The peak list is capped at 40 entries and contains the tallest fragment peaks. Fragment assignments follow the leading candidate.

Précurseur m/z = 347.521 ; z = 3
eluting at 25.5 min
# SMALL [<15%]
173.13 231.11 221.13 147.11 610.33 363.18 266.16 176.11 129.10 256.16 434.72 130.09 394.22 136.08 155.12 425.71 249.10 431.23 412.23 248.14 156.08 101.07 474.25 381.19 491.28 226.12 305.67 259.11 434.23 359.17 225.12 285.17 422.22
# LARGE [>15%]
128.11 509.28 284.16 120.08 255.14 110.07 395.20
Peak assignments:
y1 +K: 147.11
y3 +QH: 412.23
y4 +P: 509.28
y4^2+: 255.14
y5 +T: 610.33
y5^2+: 305.67
b2 +(+42.01)-LQ: 284.16
b3 +F: 431.23
y1-H2O: 129.10
y1-NH3: 130.09
y2-H2O: 266.16
y3-H2O: 394.22
y3-NH3: 395.20
y7-H2O^2+: 434.23
y7-NH3^2+: 434.72
a1: 128.11
a2: 256.16
internal PQ: 226.12
internal PQH: 363.18
immonium Q: 101.07
immonium H: 110.07
immonium F: 120.08
Best match: (+42.01)-LQFTPQHK, 99%
PTMs: acetylation on the N-terminus
Theoretical neutral mass: 1039.5451 Da
Matched intensity: 75%
Bonds covered: 5 of 7
From protein: Fermitin family homolog 2 (FERMT2, Q96AC1)
Residues: 90-97
Protein's organism: Homo sapiens
Neutral mass: 1039.541 Da
Order not shown by the fragments: L1-Q2, Q6-H7

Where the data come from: In terms of species, the sample is from Homo sapiens. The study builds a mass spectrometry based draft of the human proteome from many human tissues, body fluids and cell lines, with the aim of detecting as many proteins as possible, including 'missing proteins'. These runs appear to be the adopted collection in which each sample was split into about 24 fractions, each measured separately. Cleaved with trypsin. Fragment ions were generated by HCD.